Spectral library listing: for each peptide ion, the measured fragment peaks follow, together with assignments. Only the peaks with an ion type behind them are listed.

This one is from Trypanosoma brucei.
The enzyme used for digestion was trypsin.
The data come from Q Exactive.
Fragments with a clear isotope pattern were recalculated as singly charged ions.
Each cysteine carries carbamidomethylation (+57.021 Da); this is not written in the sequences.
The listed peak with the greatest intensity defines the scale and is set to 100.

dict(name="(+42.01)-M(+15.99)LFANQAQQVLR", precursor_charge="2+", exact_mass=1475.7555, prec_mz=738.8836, msms=[
    (120.081,20,"imm. F"),
    (175.120,24,"y1"),
    (190.054,100,"b1"),
    (275.142,7,"a2"),
    (288.201,11,"y2"),
    (303.138,65,"b2"),
    (422.211,8,"a3"),
    (450.207,21,"b3"),
    (515.331,10,"y4"),
    (714.427,31,"y6"),
    (842.490,13,"y7"),
    (956.529,56,"y8"),
    (1027.564,71,"y9"),
    (1174.634,18,"y10"),
    (1287.717,11,"y11")
])
How sure: confident

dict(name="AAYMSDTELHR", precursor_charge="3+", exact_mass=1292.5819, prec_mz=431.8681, msms=[
    (102.055,14,"imm. E"),
    (104.053,25,"imm. M"),
    (110.072,21,"imm. H"),
    (115.087,39,"a2"),
    (136.076,100,"imm. Y"),
    (143.082,22,"b2"),
    (158.092,6,"y1-17"),
    (175.119,48,"y1"),
    (207.113,14,"int. AY-28"),
    (235.108,13,"int. AY"),
    (312.179,19,"y2"),
    (425.262,16,"y3"),
    (554.306,11,"y4"),
    (655.353,33,"y5"),
    (770.377,16,"y6"),
    (839.393,7,"y7-18"),
    (857.412,74,"y7"),
    (988.456,24,"y8")
])
How sure: confident

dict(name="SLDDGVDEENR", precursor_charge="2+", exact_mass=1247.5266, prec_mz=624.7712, msms=[
    (173.129,100,"a2"),
    (175.119,27,"y1"),
    (201.124,26,"b2"),
    (272.136,7,"y2-17"),
    (288.082,6,"int. DDG"),
    (289.162,9,"y2"),
    (316.151,6,"b3"),
    (418.205,6,"y3"),
    (547.248,18,"y4"),
    (662.275,41,"y5"),
    (761.345,8,"y6"),
    (818.364,37,"y7"),
    (933.392,26,"y8"),
    (1048.418,60,"y9")
])
How sure: confident